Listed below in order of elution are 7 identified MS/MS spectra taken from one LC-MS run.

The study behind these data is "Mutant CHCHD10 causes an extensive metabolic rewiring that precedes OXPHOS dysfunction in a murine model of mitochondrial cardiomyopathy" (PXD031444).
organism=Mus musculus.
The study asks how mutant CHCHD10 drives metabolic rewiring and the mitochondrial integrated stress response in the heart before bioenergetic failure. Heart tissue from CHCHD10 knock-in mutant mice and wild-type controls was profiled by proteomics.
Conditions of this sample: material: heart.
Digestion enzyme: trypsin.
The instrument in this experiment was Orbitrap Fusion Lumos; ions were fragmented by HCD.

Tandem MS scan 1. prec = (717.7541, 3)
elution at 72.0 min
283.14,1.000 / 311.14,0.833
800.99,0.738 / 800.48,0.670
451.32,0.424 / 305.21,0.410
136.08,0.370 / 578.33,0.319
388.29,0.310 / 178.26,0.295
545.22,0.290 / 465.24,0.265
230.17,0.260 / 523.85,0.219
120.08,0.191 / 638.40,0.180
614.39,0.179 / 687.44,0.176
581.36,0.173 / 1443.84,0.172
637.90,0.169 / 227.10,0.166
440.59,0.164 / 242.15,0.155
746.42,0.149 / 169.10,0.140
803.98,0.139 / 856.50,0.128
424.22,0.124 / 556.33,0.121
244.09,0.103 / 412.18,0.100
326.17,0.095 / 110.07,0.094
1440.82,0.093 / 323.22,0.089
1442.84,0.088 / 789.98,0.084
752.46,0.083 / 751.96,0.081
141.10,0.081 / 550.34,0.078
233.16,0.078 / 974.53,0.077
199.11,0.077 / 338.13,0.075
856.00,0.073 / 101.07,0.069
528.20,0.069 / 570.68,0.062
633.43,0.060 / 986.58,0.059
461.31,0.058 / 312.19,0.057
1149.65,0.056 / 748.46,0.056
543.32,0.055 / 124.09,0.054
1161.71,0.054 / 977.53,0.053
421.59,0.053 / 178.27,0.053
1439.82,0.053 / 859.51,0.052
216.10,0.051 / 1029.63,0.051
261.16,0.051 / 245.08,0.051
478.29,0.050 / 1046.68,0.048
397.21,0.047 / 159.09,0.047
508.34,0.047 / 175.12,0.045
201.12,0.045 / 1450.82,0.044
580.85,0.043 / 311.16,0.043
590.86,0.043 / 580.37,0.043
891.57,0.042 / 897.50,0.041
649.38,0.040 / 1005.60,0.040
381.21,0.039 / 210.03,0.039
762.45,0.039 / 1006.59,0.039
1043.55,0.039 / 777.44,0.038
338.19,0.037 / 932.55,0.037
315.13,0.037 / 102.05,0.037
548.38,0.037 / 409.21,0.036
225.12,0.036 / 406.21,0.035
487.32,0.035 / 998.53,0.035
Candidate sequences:
  YFLQPEVLDK(+304.21)YK(+304.21), secure
Molecular formula: C91[13C]14H161N17[15N]4O26 | Precursor error: +6.1 ppm | Species: Mus musculus | Residues whose order the peaks leave open: Y1-F2
Matched peaks: Q immonium 101.07, E immonium 102.05, F immonium 120.08, Y immonium 136.08, a(2) 283.14, tag ion 305.21, b(2) 311.14, internal PEV 326.17, b(3)-H2O 406.21, b(3) 424.22, y(1) 451.32, y(3)^2+ 523.85, y(4)^2+ 581.36, y(2) 614.39, y(5)^2+ 637.90, y(5)^2+ isotope 638.40, y(6)^2+ 687.44, y(7)^2+ 751.96, y(7)^2+ isotope 752.46, y(8)^2+ 800.48, y(8)^2+ isotope 800.99, y(9)-NH3^2+ 856.00, y(9)-NH3^2+ isotope 856.50, internal PEVLDK(+304.21) 986.58, y(3) 1046.68, y(4) 1161.71

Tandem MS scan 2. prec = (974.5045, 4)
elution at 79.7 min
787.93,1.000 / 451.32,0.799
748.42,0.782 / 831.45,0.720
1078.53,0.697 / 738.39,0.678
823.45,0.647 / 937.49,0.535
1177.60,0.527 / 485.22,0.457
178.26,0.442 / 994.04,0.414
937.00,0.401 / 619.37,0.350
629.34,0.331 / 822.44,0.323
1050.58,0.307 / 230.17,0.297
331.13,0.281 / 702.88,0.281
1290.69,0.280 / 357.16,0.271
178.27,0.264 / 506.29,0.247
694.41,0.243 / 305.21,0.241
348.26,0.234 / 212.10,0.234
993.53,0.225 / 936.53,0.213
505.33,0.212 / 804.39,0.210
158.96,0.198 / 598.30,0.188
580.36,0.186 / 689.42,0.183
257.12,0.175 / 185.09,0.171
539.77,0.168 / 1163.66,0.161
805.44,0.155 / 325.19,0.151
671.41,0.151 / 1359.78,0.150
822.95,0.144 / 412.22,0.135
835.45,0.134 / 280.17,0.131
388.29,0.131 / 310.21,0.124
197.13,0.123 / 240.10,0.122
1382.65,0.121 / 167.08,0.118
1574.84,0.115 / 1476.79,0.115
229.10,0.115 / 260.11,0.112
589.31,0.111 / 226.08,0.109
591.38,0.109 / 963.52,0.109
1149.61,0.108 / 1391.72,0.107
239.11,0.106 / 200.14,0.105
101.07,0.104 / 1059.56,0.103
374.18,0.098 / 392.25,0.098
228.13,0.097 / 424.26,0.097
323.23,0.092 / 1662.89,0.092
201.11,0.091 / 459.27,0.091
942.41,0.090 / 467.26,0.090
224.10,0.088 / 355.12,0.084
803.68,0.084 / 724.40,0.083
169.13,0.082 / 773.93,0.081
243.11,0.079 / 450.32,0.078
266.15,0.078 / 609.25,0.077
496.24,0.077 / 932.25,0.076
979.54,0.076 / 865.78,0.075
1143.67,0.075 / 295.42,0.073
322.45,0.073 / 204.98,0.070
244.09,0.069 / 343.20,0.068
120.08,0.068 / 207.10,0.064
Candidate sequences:
  (+304.21)-NSLESQDVLTNQEDGPSISESPVLNIENEK(+304.21) at M+1, probable
Molecular formula: C152[13C]14H271N39[15N]4O63 | Species: Mus musculus | Residues whose order the peaks leave open: N1-S2, N11-I18, S19-S21, P22-V23
Matched peaks: Q immonium 101.07, tag ion 305.21, internal PVL 310.21, internal SQD 331.13, internal PVLN 424.26, y(1) 451.32, b(2) 506.29, y(2) 580.36, a(3) 591.38, b(3) 619.37, y(3) 694.41, b(4) 748.42, y(4)-H2O 805.44, y(12)-H2O^2+ 822.95, y(4) 823.45, b(5) 835.45, y(5) 936.53, b(6) 963.52, y(6) 1050.58, b(7) 1078.53, a(8) 1149.61, y(7) 1163.66, b(8) 1177.60, b(9) 1290.69, y(9) 1359.78, b(10) 1391.72, y(12) 1662.89

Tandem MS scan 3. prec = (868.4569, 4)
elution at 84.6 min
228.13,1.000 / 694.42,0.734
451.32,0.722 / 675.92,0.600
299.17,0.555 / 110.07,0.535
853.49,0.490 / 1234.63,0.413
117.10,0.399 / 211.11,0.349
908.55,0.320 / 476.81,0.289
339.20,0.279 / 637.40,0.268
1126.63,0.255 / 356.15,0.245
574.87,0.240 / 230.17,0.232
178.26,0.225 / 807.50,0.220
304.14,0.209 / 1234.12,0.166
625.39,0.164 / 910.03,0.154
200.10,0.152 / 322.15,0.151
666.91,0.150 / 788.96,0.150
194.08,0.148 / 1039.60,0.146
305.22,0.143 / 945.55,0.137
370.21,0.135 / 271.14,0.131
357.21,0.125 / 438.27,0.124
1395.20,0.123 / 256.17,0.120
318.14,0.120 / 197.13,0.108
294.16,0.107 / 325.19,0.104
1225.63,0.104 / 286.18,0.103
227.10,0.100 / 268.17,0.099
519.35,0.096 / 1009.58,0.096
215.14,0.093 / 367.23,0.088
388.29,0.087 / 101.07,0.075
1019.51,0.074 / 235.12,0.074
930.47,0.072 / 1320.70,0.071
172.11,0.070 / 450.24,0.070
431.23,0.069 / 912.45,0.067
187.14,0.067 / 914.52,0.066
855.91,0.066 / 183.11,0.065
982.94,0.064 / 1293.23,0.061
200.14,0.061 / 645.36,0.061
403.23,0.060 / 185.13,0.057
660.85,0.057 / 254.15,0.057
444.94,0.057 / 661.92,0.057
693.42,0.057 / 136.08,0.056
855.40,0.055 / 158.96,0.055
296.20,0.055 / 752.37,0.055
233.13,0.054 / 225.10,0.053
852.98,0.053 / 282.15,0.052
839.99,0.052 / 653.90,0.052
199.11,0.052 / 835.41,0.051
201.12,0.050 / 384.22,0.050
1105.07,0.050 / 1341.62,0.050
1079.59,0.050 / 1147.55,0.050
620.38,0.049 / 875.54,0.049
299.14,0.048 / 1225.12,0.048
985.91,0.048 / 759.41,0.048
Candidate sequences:
  VQAALTVPSHPYGITLLNC(+57.02)DGHSMTLGWK(+304.21), probable
Molecular formula: C149[13C]7H245N39[15N]2O44S2 | Precursor error: +5.0 ppm | Species: Mus musculus | Residues whose order the peaks leave open: V1-Q2, L5-H10, P11-L17, N18-D20, G21-H22
Matched peaks: Q immonium 101.07, H immonium 110.07, Y immonium 136.08, internal QA-CO 172.11, internal TV-H2O 183.11, internal AL 185.13, internal LT-CO 187.14, internal VP 197.13, internal QA 200.10, a(2) 200.14, internal TV 201.12, b(2)-NH3 211.11, internal LT 215.14, internal SH 225.10, b(2) 228.13, internal HP 235.12, internal AAL 256.17, internal ALT-H2O 268.17, internal QAA 271.14, b(3)-NH3 282.15, internal ALT 286.18, b(3) 299.17, internal PSH-H2O 304.14, tag ion 305.22, internal PYG 318.14, internal PSH 322.15, y(3)-NH3^2+ 339.20, internal AALT 357.21, b(4) 370.21, internal QAAL 384.22, internal PYGI 431.23, y(1) 451.32, y(2) 637.40, internal PYGITL 645.36, y(9)^2+ 660.85, y(3) 694.42, b(15)-H2O^2+ 759.41, y(4) 807.50, y(12)^2+ 855.40, y(12)^2+ isotope 855.91, y(5) 908.55, y(6) 1039.60, y(7) 1126.63, y(19)-H2O^2+ 1225.12, y(19)-H2O^2+ isotope 1225.63, y(19)^2+ 1234.12, y(19)^2+ isotope 1234.63, y(9) 1320.70

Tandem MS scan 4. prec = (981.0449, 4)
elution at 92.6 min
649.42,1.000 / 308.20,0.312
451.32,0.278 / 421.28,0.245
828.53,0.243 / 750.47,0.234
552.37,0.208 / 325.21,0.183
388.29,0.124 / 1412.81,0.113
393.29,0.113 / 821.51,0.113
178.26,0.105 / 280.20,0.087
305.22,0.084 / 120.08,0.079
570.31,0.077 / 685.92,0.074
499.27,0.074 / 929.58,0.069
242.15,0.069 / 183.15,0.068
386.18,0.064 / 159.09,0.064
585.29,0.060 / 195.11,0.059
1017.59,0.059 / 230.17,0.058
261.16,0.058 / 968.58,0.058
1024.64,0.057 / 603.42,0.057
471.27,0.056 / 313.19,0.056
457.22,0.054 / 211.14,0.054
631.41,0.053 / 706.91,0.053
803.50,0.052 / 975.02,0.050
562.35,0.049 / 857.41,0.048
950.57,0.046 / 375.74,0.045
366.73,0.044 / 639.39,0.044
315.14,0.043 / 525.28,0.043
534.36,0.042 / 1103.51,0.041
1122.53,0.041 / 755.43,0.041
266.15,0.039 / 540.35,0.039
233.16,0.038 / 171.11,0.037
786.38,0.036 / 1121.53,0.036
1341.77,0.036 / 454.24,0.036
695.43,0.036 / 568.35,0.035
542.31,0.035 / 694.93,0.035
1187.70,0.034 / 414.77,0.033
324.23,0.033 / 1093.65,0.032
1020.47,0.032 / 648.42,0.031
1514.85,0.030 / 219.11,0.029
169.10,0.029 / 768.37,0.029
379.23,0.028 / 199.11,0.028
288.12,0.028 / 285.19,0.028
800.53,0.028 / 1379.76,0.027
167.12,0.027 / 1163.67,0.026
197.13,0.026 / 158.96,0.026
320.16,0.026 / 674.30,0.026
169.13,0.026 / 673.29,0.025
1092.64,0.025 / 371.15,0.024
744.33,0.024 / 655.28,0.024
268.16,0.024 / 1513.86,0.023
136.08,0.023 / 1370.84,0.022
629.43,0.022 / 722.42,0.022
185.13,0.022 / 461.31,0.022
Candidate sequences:
  LAGAWASEAYTPQGLK(+304.21)PVSTEAPPIIFATPTK(+304.21), secure
Molecular formula: C170[13C]14H288N38[15N]4O51 | Precursor error: -2.0 ppm | Species: Mus musculus | Residues whose order the peaks leave open: L1-A2, S7-E8, P12-K16, P17-A22, P23-I26
Matched peaks: F immonium 120.08, Y immonium 136.08, W immonium 159.09, b(2)-H2O 167.12, internal AP 169.10, internal PV-CO 169.13, internal GL 171.11, internal PI-CO 183.15, b(2) 185.13, internal PP 195.11, internal PV 197.13, internal TP 199.11, internal PI 211.14, internal FA 219.11, internal IF-CO 233.16, b(3) 242.15, internal IF 261.16, internal APP 266.15, a(4) 285.19, internal ASE 288.12, tag ion 305.22, internal PPI 308.20, b(4) 313.19, internal GAW 315.14, internal FAT 320.16, internal PII 324.23, y(3)^2+ 325.21, y(4)-H2O^2+ 366.73, y(4)^2+ 375.74, internal APPI 379.23, internal AGAW 386.18, internal PPII 421.28, y(1) 451.32, a(5) 471.27, b(5) 499.27, y(2)-H2O 534.36, a(6) 542.31, y(2) 552.37, internal PPIIF 568.35, b(6) 570.31, internal PVSTEA 585.29, internal GLK(+304.21) 603.42, internal K(+304.21)PV 629.43, y(3)-H2O 631.41, internal PPIIFA 639.39, y(3) 649.42, y(10)-H2O^2+ 685.92, y(10)^2+ 694.93, y(10)^2+ isotope 695.43, y(4) 750.47, b(8)-H2O 768.37, b(8) 786.38, y(5)-H2O 803.50, y(5) 821.51, internal PQGLK(+304.21) 828.53, b(9) 857.41, y(6)-H2O 950.57, y(6) 968.58, b(16)^2+ 975.02, b(10) 1020.47, b(11)-H2O 1103.51, b(11) 1121.53, b(11) isotope 1122.53, y(10)-H2O 1370.84

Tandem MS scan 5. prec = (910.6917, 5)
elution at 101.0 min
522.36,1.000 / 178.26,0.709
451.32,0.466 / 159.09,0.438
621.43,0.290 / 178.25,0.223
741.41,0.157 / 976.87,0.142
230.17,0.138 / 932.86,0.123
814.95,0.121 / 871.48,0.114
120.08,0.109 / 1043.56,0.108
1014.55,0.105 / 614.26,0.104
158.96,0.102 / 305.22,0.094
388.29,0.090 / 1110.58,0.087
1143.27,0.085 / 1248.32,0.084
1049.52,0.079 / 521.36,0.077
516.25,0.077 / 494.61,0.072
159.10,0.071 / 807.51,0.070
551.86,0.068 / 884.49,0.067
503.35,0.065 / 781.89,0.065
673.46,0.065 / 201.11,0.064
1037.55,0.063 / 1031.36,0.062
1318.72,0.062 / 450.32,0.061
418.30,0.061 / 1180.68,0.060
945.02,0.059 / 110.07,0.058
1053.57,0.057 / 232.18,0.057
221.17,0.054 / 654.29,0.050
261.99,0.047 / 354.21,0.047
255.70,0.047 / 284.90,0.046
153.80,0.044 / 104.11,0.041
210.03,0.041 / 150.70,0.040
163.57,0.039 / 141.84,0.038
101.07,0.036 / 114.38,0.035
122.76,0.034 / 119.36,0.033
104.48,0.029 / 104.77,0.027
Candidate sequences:
  (+304.21)-GQLSDDEK(+304.21)FLFVDK(+304.21)NFMNSPMAQADWVAK(+304.21) at M+1, probable
Molecular formula: C181[13C]28H323N41[15N]8O58S2 | Species: Mus musculus | Residues whose order the peaks leave open: G1-E7, V12-F16, M17-N18, P20-A22, Q23-D25
Matched peaks: Q immonium 101.07, F immonium 120.08, W immonium 159.09, tag ion 305.22, y(1) 451.32, y(2) 522.36, internal PMAQAD 614.26, y(3) 621.43, b(8)^2+ 741.41, y(4) 807.51, b(9)^2+ 814.95, b(10)^2+ 871.48, b(16)^3+ 932.86, b(11)^2+ 945.02, b(18)^3+ 1014.55, b(19)^3+ 1043.56, b(7) 1049.52, b(22)^3+ 1143.27

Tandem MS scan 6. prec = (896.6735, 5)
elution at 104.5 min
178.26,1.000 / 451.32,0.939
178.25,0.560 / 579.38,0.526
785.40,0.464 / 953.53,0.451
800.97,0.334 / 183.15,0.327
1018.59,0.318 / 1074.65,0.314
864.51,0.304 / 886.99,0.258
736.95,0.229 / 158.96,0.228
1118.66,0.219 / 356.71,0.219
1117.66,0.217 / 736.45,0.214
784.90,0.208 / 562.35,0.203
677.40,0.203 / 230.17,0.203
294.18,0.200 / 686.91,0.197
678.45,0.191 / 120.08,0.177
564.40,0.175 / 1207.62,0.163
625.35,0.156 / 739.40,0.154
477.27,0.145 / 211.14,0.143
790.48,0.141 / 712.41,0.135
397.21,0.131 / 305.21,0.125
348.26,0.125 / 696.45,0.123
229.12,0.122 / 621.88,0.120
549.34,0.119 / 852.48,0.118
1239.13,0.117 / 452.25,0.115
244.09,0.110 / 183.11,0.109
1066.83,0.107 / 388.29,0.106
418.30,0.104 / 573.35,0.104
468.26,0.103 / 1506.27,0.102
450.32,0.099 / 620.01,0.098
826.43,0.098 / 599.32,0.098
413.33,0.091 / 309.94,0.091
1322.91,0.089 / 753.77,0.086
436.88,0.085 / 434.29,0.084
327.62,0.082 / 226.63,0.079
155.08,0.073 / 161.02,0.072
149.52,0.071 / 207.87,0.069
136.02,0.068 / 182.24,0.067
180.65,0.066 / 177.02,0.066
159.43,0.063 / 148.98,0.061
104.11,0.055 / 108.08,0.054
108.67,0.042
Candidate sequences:
  (+304.21)-M(+15.99)FILDK(+304.21)VEGDTC(+57.02)SLNEFSITGSTYAPIGEVQK(+304.21) at M+1, probable
Molecular formula: C180[13C]21H320N40[15N]6O63S2 | Species: Mus musculus | Residues whose order the peaks leave open: L4-K6, G9-D10, T11-E16, F17-Y24, P26-I27, G28-E29
Matched peaks: F immonium 120.08, tag ion 305.21, internal PIGE 397.21, y(1)-NH3 434.29, y(1) 451.32, b(1) 452.25, y(2)-NH3 562.35, y(8)^2+ 573.35, y(2) 579.38, b(2) 599.32, y(3) 678.45, b(6)^2+ 686.91, b(3) 712.41, b(7)^2+ 736.45, b(7)^2+ isotope 736.95, b(8)^2+ 800.97, y(5) 864.51, b(10)^2+ 886.99, y(7) 1074.65, b(16)^2+ 1239.13

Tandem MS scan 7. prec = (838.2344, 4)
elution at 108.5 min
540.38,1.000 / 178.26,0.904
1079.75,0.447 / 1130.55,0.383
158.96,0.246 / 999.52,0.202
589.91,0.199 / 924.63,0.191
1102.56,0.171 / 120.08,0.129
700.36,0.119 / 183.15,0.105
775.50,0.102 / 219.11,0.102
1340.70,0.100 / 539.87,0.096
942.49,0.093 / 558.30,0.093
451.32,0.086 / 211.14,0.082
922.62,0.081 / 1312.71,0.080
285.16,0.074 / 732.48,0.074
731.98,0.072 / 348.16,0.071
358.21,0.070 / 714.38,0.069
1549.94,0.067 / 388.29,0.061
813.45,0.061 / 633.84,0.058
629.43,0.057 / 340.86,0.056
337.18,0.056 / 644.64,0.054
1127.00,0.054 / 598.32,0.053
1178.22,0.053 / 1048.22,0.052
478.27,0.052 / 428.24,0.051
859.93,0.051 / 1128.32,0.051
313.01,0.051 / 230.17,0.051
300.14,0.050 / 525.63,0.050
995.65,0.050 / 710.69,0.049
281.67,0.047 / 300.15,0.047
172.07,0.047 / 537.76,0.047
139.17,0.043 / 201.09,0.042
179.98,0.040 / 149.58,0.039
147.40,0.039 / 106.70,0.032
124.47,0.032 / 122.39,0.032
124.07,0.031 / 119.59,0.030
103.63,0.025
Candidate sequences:
  SRDIEVLEGMPLFAELSGNLVPVK(+304.21)K(+304.21), probable
Molecular formula: C139[13C]14H255N33[15N]4O43S | Precursor error: +3.2 ppm | Species: Mus musculus | Residues whose order the peaks leave open: S1-V6, P11-L12, F13-L16, G18-L20, P22-K24
Matched peaks: F immonium 120.08, internal GN 172.07, internal PL-CO 183.15, internal AE 201.09, internal PL 211.14, internal FA 219.11, internal GNL 285.16, internal LEG 300.15, internal FAE 348.16, internal PLF 358.21, y(1) 451.32, y(4)^2+ 540.38, internal PLFAE 558.30, y(5)^2+ 589.91, internal PVK(+304.21) 629.43, b(6) 700.36, y(8)^2+ 731.98, y(8)^2+ isotope 732.48, y(9)^2+ 775.50, b(7) 813.45, b(8) 942.49, b(9) 999.52, y(4) 1079.75, a(10) 1102.56, b(10) 1130.55, b(12) 1340.70